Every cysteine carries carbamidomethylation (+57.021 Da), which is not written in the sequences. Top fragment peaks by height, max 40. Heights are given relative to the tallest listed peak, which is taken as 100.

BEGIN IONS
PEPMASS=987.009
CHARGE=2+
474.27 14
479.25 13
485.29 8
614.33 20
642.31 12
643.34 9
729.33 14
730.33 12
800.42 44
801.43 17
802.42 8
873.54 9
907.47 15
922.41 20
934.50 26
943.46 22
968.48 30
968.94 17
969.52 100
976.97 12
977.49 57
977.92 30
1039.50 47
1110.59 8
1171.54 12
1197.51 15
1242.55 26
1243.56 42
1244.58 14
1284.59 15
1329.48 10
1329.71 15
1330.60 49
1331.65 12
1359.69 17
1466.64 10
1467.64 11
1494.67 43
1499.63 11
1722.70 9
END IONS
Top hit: IHLDPISSAPAAADEPNVR
Estimated probability: 99%
Modified residues: none
Calculated mass: 1972.0014 Da
Share of listed intensity explained: 37%
From protein: Amino acid-binding protein (BAE27_14000, A0A1E7YJC7)
Protein positions: 73-91
Precursor neutral mass: 1972.003 Da
Order taken from the database: I1-H2, L3-D4, P5-I6, P10-A12, P16-R19
What each peak is:
y(4) 485.29
y(5) 614.33
y(6) 729.33
y(7) 800.42
y(10) 1039.50
y(11) 1110.59
y(12) 1197.51
y(13) 1284.59
y(15) 1494.67
y(17) 1722.70
b(4) 479.25
b(9) 934.50
b(14) 1359.69
precursor-H2O++ 977.92
y(7) isotope 801.43

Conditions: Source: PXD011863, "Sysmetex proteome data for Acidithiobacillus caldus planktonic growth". Taxon: Acidithiobacillus caldus. Experimental condition: material: planktonic cells. Proteins were proteolysed with trypsin. Run on LTQ Orbitrap Elite. The fragment scans are low resolution (about ±0.5 m/z).